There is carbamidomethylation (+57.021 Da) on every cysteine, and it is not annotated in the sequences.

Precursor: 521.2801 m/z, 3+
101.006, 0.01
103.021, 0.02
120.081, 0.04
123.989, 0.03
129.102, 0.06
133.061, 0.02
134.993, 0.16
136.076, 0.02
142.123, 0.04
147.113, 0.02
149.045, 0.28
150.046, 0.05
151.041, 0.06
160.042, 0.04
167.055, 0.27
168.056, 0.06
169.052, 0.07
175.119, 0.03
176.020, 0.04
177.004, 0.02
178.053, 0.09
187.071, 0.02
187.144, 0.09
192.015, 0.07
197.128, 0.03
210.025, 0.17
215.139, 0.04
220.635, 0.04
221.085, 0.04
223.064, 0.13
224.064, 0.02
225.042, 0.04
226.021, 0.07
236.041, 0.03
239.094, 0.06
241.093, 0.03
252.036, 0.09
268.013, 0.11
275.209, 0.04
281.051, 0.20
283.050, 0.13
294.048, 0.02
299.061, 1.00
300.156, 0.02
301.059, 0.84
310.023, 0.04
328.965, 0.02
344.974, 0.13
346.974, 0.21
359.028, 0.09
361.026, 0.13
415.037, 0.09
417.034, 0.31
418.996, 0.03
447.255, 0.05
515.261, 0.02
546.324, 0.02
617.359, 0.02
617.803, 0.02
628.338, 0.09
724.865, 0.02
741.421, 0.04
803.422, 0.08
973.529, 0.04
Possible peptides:
1. ITLNM(+15.99)GLGEAVGDKK [probable]
Elemental formula: C66H116N18O23S
Observed mass: 1560.818 Da
Residues the ladder does not order: N4-M5, G6-L7, G8-E9, G12-D13
Peak identities: y1 at 147.113; y2 at 275.209; y4 at 447.255; y5 at 546.324; y6 at 617.359; y8 at 803.422; y10 at 973.529; y12^2 at 617.803; y14^2 at 724.865; b2 at 215.139; y1-H2O at 129.102; b2-H2O at 197.128; a2 at 187.144

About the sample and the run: Peptides were produced with trypsin as the protease. Measurements were performed with Orbitrap Fusion as the instrument. The software merged each recognised isotope cluster into one peak at charge 1.